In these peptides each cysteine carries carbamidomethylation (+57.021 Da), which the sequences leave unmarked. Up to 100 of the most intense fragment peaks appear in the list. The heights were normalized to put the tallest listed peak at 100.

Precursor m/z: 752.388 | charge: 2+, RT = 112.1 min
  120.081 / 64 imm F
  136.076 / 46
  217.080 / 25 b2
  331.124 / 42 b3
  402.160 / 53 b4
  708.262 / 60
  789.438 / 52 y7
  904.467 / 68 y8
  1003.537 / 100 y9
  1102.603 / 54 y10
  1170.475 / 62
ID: SENAVVDGPFLVEK
How sure: 0.90
PTMs: none; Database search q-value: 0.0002; Order not fixed by the main ion series: S1-E2, G8-K14

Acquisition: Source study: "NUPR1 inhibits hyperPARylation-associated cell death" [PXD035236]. Sample source (organism): Homo sapiens. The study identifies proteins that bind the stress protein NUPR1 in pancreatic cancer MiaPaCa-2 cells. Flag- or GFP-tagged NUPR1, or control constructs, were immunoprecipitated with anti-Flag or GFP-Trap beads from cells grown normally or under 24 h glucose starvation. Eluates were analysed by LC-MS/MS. Proteolysis: trypsin. Run on Q Exactive Plus, fragmented with HCD.